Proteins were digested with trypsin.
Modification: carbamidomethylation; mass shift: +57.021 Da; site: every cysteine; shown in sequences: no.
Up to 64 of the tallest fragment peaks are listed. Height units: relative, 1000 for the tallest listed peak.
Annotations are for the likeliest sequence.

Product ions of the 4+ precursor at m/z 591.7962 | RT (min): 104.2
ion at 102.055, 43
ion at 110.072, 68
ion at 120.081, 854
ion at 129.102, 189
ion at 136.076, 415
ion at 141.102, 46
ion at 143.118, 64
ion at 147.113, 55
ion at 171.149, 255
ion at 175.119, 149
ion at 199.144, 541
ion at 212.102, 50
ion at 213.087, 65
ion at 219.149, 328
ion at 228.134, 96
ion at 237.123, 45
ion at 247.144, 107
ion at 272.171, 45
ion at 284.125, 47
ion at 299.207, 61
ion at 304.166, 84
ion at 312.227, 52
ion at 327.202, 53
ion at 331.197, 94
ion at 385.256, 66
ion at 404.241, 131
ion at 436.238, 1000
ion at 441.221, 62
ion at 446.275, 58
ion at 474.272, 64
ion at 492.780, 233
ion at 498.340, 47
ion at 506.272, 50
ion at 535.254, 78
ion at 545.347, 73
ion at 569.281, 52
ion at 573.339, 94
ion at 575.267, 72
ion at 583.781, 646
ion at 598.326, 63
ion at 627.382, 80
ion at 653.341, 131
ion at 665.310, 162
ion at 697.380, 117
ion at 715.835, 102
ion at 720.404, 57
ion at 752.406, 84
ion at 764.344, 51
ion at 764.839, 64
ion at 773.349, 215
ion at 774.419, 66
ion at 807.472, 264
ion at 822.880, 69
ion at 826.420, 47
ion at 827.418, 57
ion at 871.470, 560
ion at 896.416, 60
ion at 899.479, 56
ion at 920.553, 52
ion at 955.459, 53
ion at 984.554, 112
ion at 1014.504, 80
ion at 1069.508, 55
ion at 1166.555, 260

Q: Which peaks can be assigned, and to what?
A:
- 175.119: y1 +R
- 441.221: y3 +HE
- 569.281: y4 +Q
- 697.380: y5 +K
- 826.420: y6 +E
- 955.459: y7 +E
- 1069.508: y8 +N
- 535.254: y8^2+
- 1166.555: y9 +P
- 583.781: y9^2+
- 665.310: y10^2+ +Y
- 715.835: y11^2+ +T
- 773.349: y12^2+ +D
- 822.880: y13^2+ +V
- 896.416: y14^2+ +F
- 247.144: b2 +FV
- 304.166: b3 +G
- 474.272: b5 +LG
- 573.339: b6 +V
- 720.404: b7 +F
- 575.267: y9-NH3^2+
- 764.344: y12-H2O^2+
- 764.839: y12-NH3^2+
- 219.149: a2
- 446.275: a5
- 545.347: a6
- 212.102: int(PN)
- 228.134: int(GLG)
- 327.202: int(VGLG)
- 102.055: imm(E)
- 110.072: imm(H)
- 120.081: imm(F)
- 136.076: imm(Y)

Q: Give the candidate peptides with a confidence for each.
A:
1. FVGLGVFVDTYPNEEKQHER: 99%
Probably mixed in: VVLPM[+15.9949]ELPIR, charge 2, m/z 591.85; its peaks: b2 199.144, b3 312.227, y3 385.256, y4 498.340, y5 627.382, y6 774.419, y7 871.470, y8 984.554